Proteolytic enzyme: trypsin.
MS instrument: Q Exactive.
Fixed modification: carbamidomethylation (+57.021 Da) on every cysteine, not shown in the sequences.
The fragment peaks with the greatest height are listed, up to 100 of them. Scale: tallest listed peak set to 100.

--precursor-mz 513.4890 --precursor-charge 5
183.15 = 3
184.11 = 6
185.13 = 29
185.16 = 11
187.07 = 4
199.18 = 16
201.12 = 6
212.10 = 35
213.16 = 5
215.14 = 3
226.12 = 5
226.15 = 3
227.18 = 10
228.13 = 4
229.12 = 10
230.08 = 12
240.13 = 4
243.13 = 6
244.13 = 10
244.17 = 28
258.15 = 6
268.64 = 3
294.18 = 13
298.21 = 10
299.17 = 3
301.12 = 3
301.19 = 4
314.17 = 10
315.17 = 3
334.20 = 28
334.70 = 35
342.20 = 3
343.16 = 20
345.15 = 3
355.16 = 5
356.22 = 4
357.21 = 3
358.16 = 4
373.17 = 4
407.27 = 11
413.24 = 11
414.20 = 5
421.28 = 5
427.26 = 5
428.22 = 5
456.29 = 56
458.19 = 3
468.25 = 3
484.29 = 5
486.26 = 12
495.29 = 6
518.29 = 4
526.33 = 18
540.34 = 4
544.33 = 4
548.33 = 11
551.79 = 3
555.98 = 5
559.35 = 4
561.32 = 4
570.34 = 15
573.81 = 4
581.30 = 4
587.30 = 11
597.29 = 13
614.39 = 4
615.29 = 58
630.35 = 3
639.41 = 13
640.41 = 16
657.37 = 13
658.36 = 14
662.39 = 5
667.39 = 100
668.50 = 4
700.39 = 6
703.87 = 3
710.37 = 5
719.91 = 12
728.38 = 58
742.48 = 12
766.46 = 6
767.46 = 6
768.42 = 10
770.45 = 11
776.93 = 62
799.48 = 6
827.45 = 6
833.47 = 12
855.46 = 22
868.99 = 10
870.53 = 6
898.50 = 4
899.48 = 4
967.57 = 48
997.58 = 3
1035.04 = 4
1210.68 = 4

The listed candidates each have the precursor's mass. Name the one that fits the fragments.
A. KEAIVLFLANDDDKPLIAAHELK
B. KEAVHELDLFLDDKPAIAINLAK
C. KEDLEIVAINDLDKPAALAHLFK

Which one? C, KEDLEIVAINDLDKPAALAHLFK. In terms of matched b and y ions, the counts are 2 for A, 4 for B and 23 for C.

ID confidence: confident
Peak assignments:
294.18 → y(2) +FK
407.27 → y(3) +L
544.33 → y(4) +H
799.48 → y(7) +ALA
870.53 → y(8) +A
967.57 → y(9) +P
484.29 → y(9)^2
548.33 → y(10)^2 +K
1210.68 → y(11) +D
662.39 → y(12)^2 +L
719.91 → y(13)^2 +D
776.93 → y(14)^2 +N
518.29 → y(14)^3
833.47 → y(15)^2 +I
555.98 → y(15)^3
868.99 → y(16)^2 +A
258.15 → b(2) +KE
373.17 → b(3) +D
486.26 → b(4) +L
615.29 → b(5) +E
728.38 → b(6) +I
827.45 → b(7) +V
898.50 → b(8) +A
356.22 → y(6)-NH3^2
427.26 → y(8)-NH3^2
768.42 → y(14)-NH3^2
240.13 → b(2)-H2O
355.16 → b(3)-H2O
468.25 → b(4)-H2O
597.29 → b(5)-H2O
710.37 → b(6)-H2O
587.30 → a(5)
700.39 → a(6)
342.20 → int(EIV)
343.16 → int(IND)
357.21 → int(LDK)
358.16 → int(EDL)
413.24 → int(EIVA)
414.20 → int(AIND)
561.32 → int(PAALAH)
Likely also present: ILALEVMVPNPAIR [z=3] - b(2) 227.18, b(3) 298.21, y(4) 456.29, b(5) 540.34, y(5) 570.34, b(6) 639.41, y(6) 667.39, y(7) 766.46, b(7) 770.45